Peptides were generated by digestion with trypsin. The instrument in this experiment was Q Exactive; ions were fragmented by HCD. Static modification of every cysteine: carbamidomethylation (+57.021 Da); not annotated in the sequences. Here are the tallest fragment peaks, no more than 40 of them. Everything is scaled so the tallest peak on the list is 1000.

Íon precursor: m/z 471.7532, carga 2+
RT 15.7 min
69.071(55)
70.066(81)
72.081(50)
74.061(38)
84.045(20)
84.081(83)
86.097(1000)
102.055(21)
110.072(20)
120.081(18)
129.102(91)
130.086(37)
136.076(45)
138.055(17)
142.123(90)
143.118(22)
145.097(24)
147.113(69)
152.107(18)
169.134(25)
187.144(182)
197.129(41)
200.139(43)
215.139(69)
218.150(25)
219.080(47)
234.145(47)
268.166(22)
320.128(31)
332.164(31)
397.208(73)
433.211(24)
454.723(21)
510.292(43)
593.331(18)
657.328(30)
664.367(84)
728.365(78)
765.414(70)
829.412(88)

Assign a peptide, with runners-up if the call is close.
ITAM[Oxidation]IYSK
Confidence: 0.99

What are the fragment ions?
y1+ at 147.113; y2+ at 234.145; y3+ at 397.208; y4+ at 510.292; y5+ at 657.328; y6+ at 728.365; y7+ at 829.412; b2+ at 215.139; b4+ at 433.211; y1-H2O+ at 129.102; y1-NH3+ at 130.086; y5-CH4SO+ at 593.331; y6-CH4SO+ at 664.367; y7-CH4SO+ at 765.414; b2-H2O+ at 197.129; b3-H2O+ at 268.166; a2+ at 187.144; int AM[Oxidation] at 219.080; int TAM[Oxidation] at 320.128; int AM[Oxidation]I at 332.164; imm(T) at 74.061; imm(K-NH3) at 84.081; imm(L/I) at 86.097; imm(Y) at 136.076

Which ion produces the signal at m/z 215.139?
m/z 215.139 is identified as b2+, representing the first 2 residues (IT), charge 1+.

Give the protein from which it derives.
LarA-like N-terminal domain-containing protein (Cst_c25250, L7VRR9, Thermoclostridium stercorarium), residues 73 to 80.

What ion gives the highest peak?
m/z 86.097 is assigned as imm(L/I), that is, the immonium ion of leucine or isoleucine.